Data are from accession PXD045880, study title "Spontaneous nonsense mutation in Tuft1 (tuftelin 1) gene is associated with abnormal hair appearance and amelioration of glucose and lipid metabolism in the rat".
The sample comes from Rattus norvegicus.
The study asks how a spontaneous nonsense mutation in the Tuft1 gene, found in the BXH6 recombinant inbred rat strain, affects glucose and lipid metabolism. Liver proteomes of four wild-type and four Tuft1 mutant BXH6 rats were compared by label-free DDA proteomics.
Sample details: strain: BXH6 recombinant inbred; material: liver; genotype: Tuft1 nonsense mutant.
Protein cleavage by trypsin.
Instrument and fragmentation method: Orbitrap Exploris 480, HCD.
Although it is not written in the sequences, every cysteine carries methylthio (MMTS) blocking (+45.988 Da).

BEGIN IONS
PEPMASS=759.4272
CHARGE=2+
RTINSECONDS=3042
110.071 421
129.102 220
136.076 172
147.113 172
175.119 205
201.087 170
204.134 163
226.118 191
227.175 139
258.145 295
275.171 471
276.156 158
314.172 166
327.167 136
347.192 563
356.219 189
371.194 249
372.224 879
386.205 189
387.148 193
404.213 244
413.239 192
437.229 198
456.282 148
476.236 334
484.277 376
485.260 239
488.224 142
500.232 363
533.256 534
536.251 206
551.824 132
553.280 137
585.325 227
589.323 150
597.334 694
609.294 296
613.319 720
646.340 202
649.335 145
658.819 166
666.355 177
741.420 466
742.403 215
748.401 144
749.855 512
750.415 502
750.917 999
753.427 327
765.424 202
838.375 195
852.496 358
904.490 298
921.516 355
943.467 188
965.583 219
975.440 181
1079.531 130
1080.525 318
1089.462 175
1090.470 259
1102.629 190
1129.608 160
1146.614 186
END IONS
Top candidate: QSSLHLVGVPQPAGK (prob. 0.99)
Modified residues: none
Theoretical neutral mass: 1516.8362 Da
Precursor error: +2.4 ppm
Protein: Cytochrome P450, family 39, subfamily a, polypeptide 1 (Cyp39a1, D4AE09)
Protein positions: 412-426
Organism: Rattus norvegicus
Residues whose order the peaks leave open: Q1-L4, G8-V9, P10-Q11
Fragment matches: 147.113: y1, 204.134: y2, 275.171: y3, 372.224: y4, 597.334: y6, 753.427: y8, 852.496: y9, 965.583: y10, 1102.629: y11, 551.824: y11²⁺, 553.280: b5, 666.355: b6, 765.424: b7, 921.516: b9, 1146.614: b11, 129.102: y1-H2O, 258.145: y3-NH3, 536.251: b5-NH3, 649.335: b6-NH3, 748.401: b7-NH3, 904.490: b9-NH3, 1129.608: b11-NH3, 750.415: p-H2O²⁺, 750.917: p-NH3²⁺, 226.118: int(PQ), 110.071: imm. H